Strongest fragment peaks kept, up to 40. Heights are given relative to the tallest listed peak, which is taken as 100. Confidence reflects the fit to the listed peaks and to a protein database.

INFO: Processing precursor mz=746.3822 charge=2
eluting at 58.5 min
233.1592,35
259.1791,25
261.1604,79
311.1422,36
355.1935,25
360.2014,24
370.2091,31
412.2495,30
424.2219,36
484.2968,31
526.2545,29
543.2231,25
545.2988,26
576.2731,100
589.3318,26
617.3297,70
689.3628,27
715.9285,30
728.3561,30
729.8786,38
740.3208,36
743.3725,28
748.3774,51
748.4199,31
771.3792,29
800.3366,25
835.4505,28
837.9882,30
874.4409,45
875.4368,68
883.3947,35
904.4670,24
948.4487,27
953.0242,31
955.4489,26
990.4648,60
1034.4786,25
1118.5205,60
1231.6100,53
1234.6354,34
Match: IFIQDWISEGQR [99%]
Modified residues: none | Theoretical neutral mass: 1490.7518 Da | Error: -1.3 ppm | Backbone bonds with an ion: 7 of 11 | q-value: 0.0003 | Measured neutral mass: 1490.750 Da | Stretches of unproven order: I1-F2, S8-E9, G10-R12
Annotation: 261.1604 b2 | 360.2014 y3 | 484.2968 b4-H2O | 576.2731 y5 | 589.3318 a5 | 617.3297 b5 | 689.3628 y6 | 875.4368 y7 | 990.4648 y8 | 1118.5205 y9 | 1231.6100 y10

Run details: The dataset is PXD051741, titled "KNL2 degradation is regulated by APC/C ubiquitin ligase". The sample derives from Arabidopsis thaliana. Conditions of this sample: extract: IgG bead affinity purification, in-gel tryptic digest. Digest: trypsin. Instrument used: maXis.